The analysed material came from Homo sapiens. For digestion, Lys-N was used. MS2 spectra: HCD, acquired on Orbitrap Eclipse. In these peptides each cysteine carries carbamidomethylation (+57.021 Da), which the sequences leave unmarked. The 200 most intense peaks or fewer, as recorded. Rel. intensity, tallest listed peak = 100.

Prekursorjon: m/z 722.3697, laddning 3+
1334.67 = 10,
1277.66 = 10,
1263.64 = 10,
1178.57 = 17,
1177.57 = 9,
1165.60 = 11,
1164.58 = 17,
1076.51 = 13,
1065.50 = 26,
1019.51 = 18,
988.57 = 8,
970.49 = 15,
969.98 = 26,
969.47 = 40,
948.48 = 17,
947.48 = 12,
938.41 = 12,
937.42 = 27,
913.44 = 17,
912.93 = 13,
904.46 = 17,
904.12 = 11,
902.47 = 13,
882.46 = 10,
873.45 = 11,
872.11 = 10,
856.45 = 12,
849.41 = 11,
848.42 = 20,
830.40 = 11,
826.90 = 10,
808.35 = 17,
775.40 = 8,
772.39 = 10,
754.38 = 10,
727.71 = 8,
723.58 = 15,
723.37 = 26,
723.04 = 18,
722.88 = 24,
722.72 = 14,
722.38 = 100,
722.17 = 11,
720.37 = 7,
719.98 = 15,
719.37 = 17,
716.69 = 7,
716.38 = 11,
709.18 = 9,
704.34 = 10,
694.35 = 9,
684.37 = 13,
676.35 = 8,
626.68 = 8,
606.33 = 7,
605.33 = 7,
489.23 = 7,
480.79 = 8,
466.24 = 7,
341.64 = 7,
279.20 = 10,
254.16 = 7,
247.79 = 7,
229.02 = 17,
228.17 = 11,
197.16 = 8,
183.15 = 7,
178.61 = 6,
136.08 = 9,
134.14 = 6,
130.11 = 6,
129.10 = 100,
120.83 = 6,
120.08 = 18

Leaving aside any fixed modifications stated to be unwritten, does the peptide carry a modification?
No, none.

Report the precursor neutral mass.
2164.087 Da = 3 × (m/z − 1.00728).

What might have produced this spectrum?
KVIGDGNFAVVKECIDRSTG
Estimated probability: 0.99
Other candidates: none close

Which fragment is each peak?
120.08 is immonium F | 228.17 is b2 | 684.37 is b7 | 716.38 is parent-H2O+++ | 716.69 is parent-NH3+++ | 808.35 is y7 | 826.90 is y15++ | 873.45 is b16++ | 902.47 is b9 | 912.93 is y17++ | 913.44 is y17++ M+1 | 937.42 is y8 | 969.47 is y18++ | 1065.50 is y9 | 1164.58 is y10 | 1263.64 is y11 | 1334.67 is y12
Further peaks fit a co-eluting peptide: KQKGADFLVTEVENGGSLGSK (3+, m/z 722.05): 605.33 is y7 | 719.37 is y8 | 848.42 is y9 | 947.48 is y10 | 1177.57 is y12